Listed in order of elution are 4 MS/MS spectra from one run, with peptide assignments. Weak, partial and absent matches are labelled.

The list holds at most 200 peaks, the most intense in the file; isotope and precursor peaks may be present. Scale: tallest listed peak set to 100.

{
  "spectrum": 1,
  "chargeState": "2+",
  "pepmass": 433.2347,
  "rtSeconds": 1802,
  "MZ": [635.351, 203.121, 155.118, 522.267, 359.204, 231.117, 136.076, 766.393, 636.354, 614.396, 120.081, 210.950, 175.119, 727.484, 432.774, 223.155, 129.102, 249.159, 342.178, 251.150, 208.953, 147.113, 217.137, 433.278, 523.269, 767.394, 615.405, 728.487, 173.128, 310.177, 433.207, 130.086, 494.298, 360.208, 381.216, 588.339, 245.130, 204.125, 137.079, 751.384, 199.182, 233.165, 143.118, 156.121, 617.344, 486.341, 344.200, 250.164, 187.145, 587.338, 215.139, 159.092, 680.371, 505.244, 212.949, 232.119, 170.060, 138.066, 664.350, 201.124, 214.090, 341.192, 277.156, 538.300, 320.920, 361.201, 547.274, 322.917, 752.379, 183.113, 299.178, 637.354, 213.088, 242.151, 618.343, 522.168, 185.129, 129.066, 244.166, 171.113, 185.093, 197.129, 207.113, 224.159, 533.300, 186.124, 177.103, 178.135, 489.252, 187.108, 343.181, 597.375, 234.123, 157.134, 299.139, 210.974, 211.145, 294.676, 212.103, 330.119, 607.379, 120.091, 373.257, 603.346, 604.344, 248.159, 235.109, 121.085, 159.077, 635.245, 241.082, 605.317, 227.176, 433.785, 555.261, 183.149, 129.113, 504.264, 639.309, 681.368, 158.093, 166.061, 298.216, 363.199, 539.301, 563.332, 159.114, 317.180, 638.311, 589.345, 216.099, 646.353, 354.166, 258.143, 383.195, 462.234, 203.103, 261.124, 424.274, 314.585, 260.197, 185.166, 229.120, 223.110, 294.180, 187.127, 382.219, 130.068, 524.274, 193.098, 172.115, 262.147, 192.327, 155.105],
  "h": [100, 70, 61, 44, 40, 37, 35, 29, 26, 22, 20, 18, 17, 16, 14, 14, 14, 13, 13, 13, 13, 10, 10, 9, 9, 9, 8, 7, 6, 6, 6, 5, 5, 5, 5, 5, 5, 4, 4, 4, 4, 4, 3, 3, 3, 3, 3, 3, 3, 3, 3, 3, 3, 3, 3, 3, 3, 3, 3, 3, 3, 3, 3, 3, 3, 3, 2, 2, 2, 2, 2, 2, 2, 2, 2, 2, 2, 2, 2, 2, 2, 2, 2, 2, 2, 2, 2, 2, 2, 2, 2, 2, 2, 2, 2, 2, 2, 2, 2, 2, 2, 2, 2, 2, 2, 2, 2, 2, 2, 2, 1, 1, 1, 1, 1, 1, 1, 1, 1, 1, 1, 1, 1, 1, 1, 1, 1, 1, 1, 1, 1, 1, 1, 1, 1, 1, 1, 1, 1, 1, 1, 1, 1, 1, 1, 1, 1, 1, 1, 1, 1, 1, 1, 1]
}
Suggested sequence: VMLYPSR
Chance of being right: 0.75
Identified fragments: 175.12: y1 +R; 359.20: y3 +PS; 522.27: y4 +Y; 635.35: y5 +L; 766.39: y6 +M; 231.12: b2 +VM; 344.20: b3 +L; 158.09: y1-17; 341.19: y3-18; 342.18: y3-17; 505.24: y4-17; 617.34: y5-18; 489.25: b4-18; 203.12: a2; 185.09: internal PS; 217.14: internal ML-28; 245.13: internal ML; 249.16: internal LY-28; 261.12: internal YP; 277.16: internal LY; 129.11: imm(R); 136.08: imm(Y); 137.08: imm(Y) isotope; 204.13: a2 isotope; 232.12: b2 isotope; 250.16: internal LY-28 isotope; 343.18: y3-17 isotope; 360.21: y3 isotope; 523.27: y4 isotope; 524.27: y4 2nd isotope; 618.34: y5-18 isotope; 636.35: y5 isotope; 637.35: y5 2nd isotope; 767.39: y6 isotope

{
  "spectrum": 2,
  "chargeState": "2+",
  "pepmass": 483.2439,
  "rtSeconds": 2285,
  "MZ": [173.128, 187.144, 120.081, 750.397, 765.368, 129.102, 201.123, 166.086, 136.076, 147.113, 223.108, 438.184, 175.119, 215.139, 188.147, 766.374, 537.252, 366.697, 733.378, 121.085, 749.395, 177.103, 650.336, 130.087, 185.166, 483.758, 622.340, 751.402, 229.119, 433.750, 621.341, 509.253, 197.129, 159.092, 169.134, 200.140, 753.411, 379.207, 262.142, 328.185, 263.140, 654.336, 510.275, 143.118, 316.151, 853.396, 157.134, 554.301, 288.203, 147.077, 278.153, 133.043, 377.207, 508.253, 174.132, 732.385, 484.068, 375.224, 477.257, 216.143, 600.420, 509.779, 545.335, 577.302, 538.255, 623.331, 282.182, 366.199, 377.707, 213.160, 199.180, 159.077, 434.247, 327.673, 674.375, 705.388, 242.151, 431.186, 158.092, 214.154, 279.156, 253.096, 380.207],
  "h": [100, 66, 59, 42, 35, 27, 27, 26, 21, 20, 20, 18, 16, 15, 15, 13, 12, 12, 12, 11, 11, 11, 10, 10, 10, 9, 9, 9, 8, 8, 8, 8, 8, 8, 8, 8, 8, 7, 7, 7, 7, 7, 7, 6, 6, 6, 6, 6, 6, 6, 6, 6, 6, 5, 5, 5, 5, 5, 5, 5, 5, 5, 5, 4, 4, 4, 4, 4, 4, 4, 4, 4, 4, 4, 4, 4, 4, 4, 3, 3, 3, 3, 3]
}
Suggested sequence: SLDLVC[+57.0215]MK
Chance of being right: 0.95
Cleavages seen: 6 of 7 | Residues whose order the peaks leave open: S1-L2
Identified fragments: 147.11: y1 +K; 278.15: y2 +M; 438.18: y3 +C[+57.0215]; 537.25: y4 +V; 650.34: y5 +L; 765.37: y6 +D; 201.12: b2 +SL; 316.15: b3 +D; 129.10: y1-18; 130.09: y1-17; 173.13: a2; 328.19: internal DLV; 133.04: imm(C(cam)); 174.13: a2 isotope; 538.26: y4 isotope; 766.37: y6 isotope

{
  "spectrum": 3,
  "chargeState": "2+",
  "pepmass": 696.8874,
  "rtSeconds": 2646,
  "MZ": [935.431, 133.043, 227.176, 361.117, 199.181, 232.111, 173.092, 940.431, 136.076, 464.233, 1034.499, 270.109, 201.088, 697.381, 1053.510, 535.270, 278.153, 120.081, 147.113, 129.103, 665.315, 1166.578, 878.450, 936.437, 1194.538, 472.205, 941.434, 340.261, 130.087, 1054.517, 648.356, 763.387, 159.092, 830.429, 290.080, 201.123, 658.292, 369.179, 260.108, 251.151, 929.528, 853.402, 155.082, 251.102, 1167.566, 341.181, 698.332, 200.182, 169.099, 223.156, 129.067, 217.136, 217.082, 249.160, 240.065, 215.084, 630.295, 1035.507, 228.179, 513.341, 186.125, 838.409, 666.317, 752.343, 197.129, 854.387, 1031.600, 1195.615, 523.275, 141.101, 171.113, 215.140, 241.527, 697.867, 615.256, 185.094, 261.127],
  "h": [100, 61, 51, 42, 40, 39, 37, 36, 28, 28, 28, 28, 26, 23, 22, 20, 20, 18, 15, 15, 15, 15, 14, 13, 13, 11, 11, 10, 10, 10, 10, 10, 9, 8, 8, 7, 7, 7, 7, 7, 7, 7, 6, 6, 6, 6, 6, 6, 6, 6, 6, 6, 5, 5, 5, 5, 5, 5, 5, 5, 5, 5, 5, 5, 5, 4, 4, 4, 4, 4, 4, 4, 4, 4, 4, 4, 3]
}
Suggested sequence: LLIISTSPYEEK
Chance of being right: 0.95
Cleavages seen: 7 of 11 | Residues whose order the peaks leave open: P8-E11
Identified fragments: 147.11: y1 +K; 665.32: y5; 752.34: y6 +S; 853.40: y7 +T; 940.43: y8 +S; 1053.51: y9 +I; 1166.58: y10 +I; 227.18: b2 +LL; 340.26: b3 +I; 129.10: y1-18; 130.09: y1-17; 199.18: a2; 136.08: imm(Y); 200.18: a2 isotope; 228.18: b2 isotope; 666.32: y5 isotope; 941.43: y8 isotope; 1054.52: y9 isotope
Likely co-fragmented peptide: AEC[+57.0215]VGDDIAWMK (2+, m/z 697.81): 201.09: b2; 278.15: y2; 361.12: b3; 464.23: y3; 535.27: y4; 648.36: y5; 763.39: y6; 935.43: y8; 1034.50: y9

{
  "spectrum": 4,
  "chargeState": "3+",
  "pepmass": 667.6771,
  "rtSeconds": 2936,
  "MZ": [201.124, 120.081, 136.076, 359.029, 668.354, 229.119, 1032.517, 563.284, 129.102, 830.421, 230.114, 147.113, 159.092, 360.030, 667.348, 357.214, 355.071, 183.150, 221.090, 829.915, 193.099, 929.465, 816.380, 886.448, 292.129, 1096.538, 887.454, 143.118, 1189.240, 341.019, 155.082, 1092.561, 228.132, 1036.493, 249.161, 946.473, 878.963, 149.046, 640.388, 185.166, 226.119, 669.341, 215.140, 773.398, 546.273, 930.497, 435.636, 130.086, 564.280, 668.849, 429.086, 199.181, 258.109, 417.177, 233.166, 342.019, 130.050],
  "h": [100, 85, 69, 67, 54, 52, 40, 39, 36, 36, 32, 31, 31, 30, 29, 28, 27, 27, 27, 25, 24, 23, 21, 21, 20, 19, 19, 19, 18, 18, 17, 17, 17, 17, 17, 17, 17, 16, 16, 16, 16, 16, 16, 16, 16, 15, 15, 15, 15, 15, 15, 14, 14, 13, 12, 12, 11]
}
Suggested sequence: no confident match

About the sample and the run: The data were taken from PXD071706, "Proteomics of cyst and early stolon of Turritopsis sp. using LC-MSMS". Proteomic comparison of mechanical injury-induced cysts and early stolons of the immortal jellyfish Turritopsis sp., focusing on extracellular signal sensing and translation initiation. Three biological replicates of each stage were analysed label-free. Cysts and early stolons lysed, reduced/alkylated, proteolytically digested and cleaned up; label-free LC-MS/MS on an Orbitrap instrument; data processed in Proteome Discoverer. Sample details: organism: Turritopsis sp; material: cyst; treatment: mechanical injury. The peptides result from digestion with trypsin. The instrument was LTQ Orbitrap, and the fragmentation method was HCD.